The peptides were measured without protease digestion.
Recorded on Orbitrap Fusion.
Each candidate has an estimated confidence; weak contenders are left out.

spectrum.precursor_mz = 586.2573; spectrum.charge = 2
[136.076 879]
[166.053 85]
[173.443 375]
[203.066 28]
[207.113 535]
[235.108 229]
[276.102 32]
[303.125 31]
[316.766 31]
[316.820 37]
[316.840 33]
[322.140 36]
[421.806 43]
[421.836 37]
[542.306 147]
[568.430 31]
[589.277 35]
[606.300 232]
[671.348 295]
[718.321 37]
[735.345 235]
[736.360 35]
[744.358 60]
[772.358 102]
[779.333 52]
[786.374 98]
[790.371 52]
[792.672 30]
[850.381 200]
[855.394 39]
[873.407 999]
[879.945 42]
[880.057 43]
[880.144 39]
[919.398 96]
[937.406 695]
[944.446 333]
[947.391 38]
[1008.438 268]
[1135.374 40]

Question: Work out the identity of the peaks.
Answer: 166.053 y1 | 606.300 y5 | 735.345 y6 | 850.381 y7 | 937.406 y8 | 1008.438 y9 | 235.108 b2 | 322.140 b3 | 779.333 b7 | 276.102 y2-H2O | 542.306 y5-CH4SO | 589.277 y5-NH3 | 671.348 y6-CH4SO | 718.321 y6-NH3 | 786.374 y7-CH4SO | 873.407 y8-CH4SO | 919.398 y8-H2O | 944.446 y9-CH4SO | 207.113 a2 | 203.066 internal SD | 136.076 imm. Y

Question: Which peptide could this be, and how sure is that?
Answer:
1) YASDEGRVQM(+15.99) (confidence 99%)